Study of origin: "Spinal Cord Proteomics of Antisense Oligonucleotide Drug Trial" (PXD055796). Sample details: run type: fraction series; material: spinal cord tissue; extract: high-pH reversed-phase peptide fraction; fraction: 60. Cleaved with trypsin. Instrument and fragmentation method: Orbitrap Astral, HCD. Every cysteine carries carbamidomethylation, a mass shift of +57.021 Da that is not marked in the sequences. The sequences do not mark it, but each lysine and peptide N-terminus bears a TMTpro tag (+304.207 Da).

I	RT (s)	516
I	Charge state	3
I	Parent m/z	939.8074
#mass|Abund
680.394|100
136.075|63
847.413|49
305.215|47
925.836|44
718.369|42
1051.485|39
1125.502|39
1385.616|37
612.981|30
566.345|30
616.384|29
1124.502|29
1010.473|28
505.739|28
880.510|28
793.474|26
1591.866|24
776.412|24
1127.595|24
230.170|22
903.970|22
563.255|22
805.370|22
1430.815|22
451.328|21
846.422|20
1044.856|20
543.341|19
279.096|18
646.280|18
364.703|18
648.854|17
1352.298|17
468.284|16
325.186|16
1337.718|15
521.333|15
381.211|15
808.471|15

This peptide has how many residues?
It contains 19 residues.

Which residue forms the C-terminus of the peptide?
Lysine, written K.

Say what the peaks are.
ion	m/z
y1 +K	451.328
y2 +D	566.345
y3 +N	680.394
y4 +I	793.474
y5 +S	880.510
b1 +Y	468.284
b3 +SY	718.369
b4 +E	847.413
b5 +Y	1010.473
b6 +D	1125.502
imm Y	136.075
tag ion	305.215

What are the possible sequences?
YSYEYDADGQLQTVSINDK - high

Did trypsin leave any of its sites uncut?
No missed sites.